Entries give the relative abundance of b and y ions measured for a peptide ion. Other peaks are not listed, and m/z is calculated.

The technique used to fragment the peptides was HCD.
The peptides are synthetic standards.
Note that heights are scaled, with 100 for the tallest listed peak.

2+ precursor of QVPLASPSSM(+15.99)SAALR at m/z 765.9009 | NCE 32
175.119 8 y1
228.134 30 b2
288.203 3 y2
325.187 4 b3
359.240 4 y3
430.277 3 y4
438.271 2 b4
468.234 28 y9++
509.308 4 b5
511.750 11 y10++
517.309 5 y5
547.269 2 y11++
596.340 2 b6
652.337 66 y13++
664.345 2 y6
701.872 2 y14++
751.377 6 y7
838.409 9 y8
935.461 100 y9
1022.494 57 y10
1093.531 55 y11
1206.615 11 y12
1303.667 62 y13

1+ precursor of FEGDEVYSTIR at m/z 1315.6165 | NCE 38
175.119 100 y1
277.118 58 b2
288.203 22 y2
334.140 47 b3
389.251 11 y3
449.167 53 b4
476.283 15 y4
578.209 27 b5
639.346 10 y5
677.278 11 b6
738.414 38 y6
867.457 71 y7
1039.505 19 y9

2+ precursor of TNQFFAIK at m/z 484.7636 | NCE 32
147.113 98 y1
216.098 69 b2
260.197 58 y2
313.189 2 y5++
331.234 78 y3
344.156 16 b3
377.218 2 y6++
434.240 3 y7++
478.302 100 y4
491.225 4 b4
625.371 83 y5
709.330 2 b6
753.429 65 y6
867.472 21 y7

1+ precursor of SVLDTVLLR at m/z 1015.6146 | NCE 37
175.119 58 y1
187.108 25 b2
288.203 10 y2
300.192 12 b3
401.287 10 y3
415.219 16 b4
500.355 9 y4
516.266 28 b5
601.403 100 y5
615.335 8 b6
716.430 5 y6
728.419 3 b7
829.514 1 y7

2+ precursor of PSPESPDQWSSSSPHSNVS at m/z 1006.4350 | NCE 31
185.092 45 b2
411.187 40 b4
498.219 45 b5
543.252 25 y5
640.305 100 y6
710.299 20 b7
727.337 25 y7
757.829 10 y14++
801.345 10 y15++
803.842 30 b15++
814.369 15 y8
838.358 15 b8
847.358 10 b16++
901.401 40 y9
904.380 20 b17++
914.393 60 y17++
953.914 20 b18++
957.909 10 y18++
988.433 85 y10
1024.437 10 b9
1174.512 25 y11
1285.533 15 b12
1302.571 10 y12
1372.565 5 b13
1514.651 40 y14
1601.683 10 y15